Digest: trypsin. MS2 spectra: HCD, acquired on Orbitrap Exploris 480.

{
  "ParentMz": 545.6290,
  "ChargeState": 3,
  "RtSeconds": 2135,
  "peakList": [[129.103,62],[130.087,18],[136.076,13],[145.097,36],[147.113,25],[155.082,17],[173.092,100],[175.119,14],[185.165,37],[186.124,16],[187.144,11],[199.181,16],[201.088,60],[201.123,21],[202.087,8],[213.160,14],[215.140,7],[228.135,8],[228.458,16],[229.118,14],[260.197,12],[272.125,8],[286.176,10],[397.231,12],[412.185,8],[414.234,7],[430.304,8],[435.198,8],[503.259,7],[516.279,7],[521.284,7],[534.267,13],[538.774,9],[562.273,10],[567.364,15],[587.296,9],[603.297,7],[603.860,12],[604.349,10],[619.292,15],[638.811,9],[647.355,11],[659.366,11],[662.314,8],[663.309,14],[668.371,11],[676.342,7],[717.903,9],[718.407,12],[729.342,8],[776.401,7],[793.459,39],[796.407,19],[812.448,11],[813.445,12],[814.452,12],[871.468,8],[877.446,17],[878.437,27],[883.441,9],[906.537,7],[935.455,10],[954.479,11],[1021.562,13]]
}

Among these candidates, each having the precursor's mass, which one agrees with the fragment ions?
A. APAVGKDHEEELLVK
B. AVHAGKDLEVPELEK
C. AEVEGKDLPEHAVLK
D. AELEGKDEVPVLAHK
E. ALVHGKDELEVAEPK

C, that is, AEVEGKDLPEHAVLK. The number of matched b and y ions is 3 for A, 1 for B, 14 for C, 4 for D and 2 for E.

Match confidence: 0.99
Assignments: 129.103 -> y1-H2O; 130.087 -> y1-NH3; 147.113 -> y1; 173.092 -> a2; 201.088 -> b2; 260.197 -> y2; 397.231 -> y7^2; 414.234 -> int. VEGK; 430.304 -> y4; 435.198 -> int. PEHA; 534.267 -> int. PEHAV; 567.364 -> y5; 603.297 -> b11^2; 638.811 -> b12^2; 647.355 -> int. PEHAVL; 659.366 -> y12-H2O^2; 668.371 -> y12^2; 717.903 -> y13^2; 718.407 -> y13^2 M+1; 729.342 -> b7; 793.459 -> y7; 906.537 -> y8; 1021.562 -> y9